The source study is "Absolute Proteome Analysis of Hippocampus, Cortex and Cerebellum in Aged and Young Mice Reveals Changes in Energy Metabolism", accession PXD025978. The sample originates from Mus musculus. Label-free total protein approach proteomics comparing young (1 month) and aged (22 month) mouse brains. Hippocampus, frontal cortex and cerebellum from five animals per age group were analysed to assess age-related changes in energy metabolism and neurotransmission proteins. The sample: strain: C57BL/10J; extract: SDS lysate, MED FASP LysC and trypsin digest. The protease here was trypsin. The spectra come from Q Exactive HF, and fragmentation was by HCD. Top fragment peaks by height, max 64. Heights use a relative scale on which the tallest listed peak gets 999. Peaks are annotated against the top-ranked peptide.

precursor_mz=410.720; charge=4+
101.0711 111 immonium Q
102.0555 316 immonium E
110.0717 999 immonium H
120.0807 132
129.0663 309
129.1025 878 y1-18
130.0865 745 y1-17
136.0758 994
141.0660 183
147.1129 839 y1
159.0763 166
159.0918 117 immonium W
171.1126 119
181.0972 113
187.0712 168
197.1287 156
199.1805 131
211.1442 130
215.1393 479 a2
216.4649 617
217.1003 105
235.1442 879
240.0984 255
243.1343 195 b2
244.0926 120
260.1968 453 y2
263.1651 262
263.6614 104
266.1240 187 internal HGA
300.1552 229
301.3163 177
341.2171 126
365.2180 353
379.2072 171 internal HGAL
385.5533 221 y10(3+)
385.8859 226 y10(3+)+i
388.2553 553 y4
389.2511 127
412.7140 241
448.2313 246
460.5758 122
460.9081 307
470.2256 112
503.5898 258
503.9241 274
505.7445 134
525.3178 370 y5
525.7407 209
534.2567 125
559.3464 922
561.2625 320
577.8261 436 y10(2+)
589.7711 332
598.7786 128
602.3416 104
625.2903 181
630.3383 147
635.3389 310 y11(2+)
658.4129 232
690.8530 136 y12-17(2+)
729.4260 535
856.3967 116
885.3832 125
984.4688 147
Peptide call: IEQDWRSTVHGALK, 99%
PTMs: none
Molecular formula: C72H114N22O22
Explained intensity: 41%
From protein: Wolframin (Wfs1, P56695)
Location: 863-876
Neutral mass: 1638.851 Da